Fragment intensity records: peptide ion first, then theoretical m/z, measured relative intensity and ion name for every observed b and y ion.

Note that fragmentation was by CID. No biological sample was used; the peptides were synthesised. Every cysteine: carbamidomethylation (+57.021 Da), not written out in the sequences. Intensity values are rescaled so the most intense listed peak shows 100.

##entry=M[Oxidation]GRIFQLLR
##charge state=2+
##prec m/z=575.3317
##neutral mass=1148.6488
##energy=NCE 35
975.54 100.0 (b8)
789.50 73.6 (y6)
676.41 61.9 (y5)
862.46 47.2 (b7)
175.12 37.4 (y1)
749.38 28.2 (b6)
431.73 22.1 (b7++)
401.29 18.4 (y3)
288.20 15.9 (y2)
474.25 15.6 (b4)
501.81 14.6 (y8++)
361.17 12.7 (b3)
375.19 11.0 (b6++)
473.30 9.0 (y7++)
621.32 8.5 (b5)
488.28 5.1 (b8++)
1002.62 3.8 (y8)
205.06 3.6 (b2)
338.71 2.1 (y5++)
395.25 1.5 (y6++)
237.63 1.4 (b4++)
265.18 1.0 (y4++)
311.16 0.8 (b5++)
945.60 0.5 (y7)

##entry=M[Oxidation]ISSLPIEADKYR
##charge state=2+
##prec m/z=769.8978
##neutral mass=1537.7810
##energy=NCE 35
991.52 100.0 (y8)
1278.67 14.6 (y11)
466.28 13.2 (y3)
639.84 11.3 (y11++)
696.38 10.8 (y12++)
1191.64 7.9 (y10)
548.27 7.8 (b5)
652.34 7.7 (y5)
348.16 7.5 (b3)
1104.60 6.7 (y9)
261.13 5.7 (b2)
496.26 5.5 (y8++)
781.38 5.4 (y6)
435.19 3.4 (b4)
1073.52 3.3 (b10)
894.47 3.1 (y7)
581.30 3.0 (y4)
596.32 2.1 (y10++)
338.18 1.9 (y2)
552.81 1.7 (y9++)
1364.68 1.5 (b12)
887.45 1.1 (b8)
645.33 0.7 (b6)
1201.61 0.7 (b11)
958.49 0.6 (b9)
758.41 0.6 (b7)
1391.75 0.4 (y12)
601.31 0.3 (b11++)
682.84 0.3 (b12++)
391.20 0.3 (y6++)

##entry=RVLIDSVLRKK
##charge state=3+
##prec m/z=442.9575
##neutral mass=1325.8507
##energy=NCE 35
590.88 100.0 (b10++)
365.75 57.0 (y6++)
597.37 52.5 (b5)
431.31 41.8 (y3)
544.39 20.2 (y4)
526.83 15.7 (b9++)
369.26 13.5 (b3)
684.40 12.9 (b6)
482.34 8.6 (b4)
423.26 6.1 (y7++)
147.11 4.8 (y1)
342.71 3.8 (b6++)
536.35 3.6 (y9++)
783.47 3.1 (b7)
643.46 2.8 (y5)
272.70 2.8 (y4++)
730.49 2.6 (y6)
322.23 2.0 (y5++)
845.52 1.6 (y7)
256.18 1.4 (b2)
185.13 1.3 (b3++)
479.81 0.9 (y8++)
275.21 0.8 (y2)
392.24 0.6 (b7++)
299.19 0.5 (b5++)
896.56 0.5 (b8)
958.60 0.2 (y8)
216.16 0.2 (y3++)
1071.69 0.1 (y9)
128.59 0.1 (b2++)
448.78 0.1 (b8++)
138.11 0.1 (y2++)
1170.76 0.1 (y10)
1052.66 0.1 (b9)

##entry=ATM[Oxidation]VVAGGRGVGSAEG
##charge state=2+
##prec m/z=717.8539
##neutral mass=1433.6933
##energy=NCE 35
1015.54 100.0 (b11)
680.34 91.9 (b15++)
846.41 65.7 (y10)
917.44 61.4 (y11)
1016.51 50.9 (y12)
589.30 34.9 (b6)
859.45 26.5 (b9)
420.17 26.4 (y5)
518.26 24.1 (b5)
789.38 19.0 (y9)
576.26 18.2 (y7)
1072.56 18.0 (b12)
1159.59 14.6 (b13)
615.82 13.9 (b14++)
1230.63 13.9 (b14)
646.32 13.3 (b7)
419.20 12.5 (b4)
631.81 9.8 (y14++)
519.24 7.6 (y6)
580.30 6.5 (b13++)
916.47 6.3 (b10)
1115.58 6.1 (y13)
732.36 6.0 (y8)
703.34 4.7 (b8)
320.13 4.3 (b3)
363.15 4.3 (y4)
276.12 4.0 (y3)
682.34 3.4 (y15++)
508.27 2.4 (b11++)
508.76 2.4 (y12++)
536.78 2.0 (b12++)
558.29 0.8 (y13++)
1262.62 0.7 (y14)
205.08 0.6 (y2)
430.23 0.4 (b9++)
458.74 0.4 (b10++)
366.69 0.1 (y8++)

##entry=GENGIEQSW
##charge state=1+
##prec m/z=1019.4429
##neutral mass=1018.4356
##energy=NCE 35
815.35 100.0 (b8)
728.32 59.1 (b7)
833.38 40.6 (y7)
549.23 19.6 (y4)
600.26 18.2 (b6)
471.22 9.6 (b5)
719.34 8.9 (y6)
420.19 8.6 (y3)
662.31 4.0 (y5)
292.13 3.7 (y2)
358.14 1.3 (b4)
962.42 0.4 (y8)
301.11 0.4 (b3)